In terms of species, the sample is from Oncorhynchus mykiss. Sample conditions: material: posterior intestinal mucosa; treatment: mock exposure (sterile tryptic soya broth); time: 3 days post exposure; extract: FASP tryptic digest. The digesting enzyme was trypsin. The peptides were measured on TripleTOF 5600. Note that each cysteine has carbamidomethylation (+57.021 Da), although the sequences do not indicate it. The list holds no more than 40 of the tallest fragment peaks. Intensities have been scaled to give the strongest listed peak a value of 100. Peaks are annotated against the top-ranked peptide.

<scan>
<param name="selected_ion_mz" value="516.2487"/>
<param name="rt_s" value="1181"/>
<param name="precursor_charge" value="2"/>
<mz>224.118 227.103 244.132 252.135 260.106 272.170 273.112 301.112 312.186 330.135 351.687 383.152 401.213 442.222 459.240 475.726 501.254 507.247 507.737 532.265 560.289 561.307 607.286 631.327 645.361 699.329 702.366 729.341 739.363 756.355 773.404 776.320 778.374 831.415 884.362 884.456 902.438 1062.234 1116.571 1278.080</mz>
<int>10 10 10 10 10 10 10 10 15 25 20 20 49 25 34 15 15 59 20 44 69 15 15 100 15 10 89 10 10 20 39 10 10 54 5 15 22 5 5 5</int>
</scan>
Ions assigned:
330.135 b3
351.687 y6^2
383.152 b4-H2O
442.222 y3-NH3
459.240 y3
507.247 precursor-H2O^2
507.737 precursor-NH3^2
560.289 y4
631.327 y5
702.366 y6
831.415 y7
902.438 y8
Leading candidate: EAEAATFHR
Match confidence: very high, 99%
Mods: none | Elemental formula: C44H66N14O15 | Monoisotopic mass: 1030.4832 Da | Error: -0.3 ppm | Intensity explained: 57% | Backbone bonds with an ion: 6 of 8 | Order taken from the database: F7-R9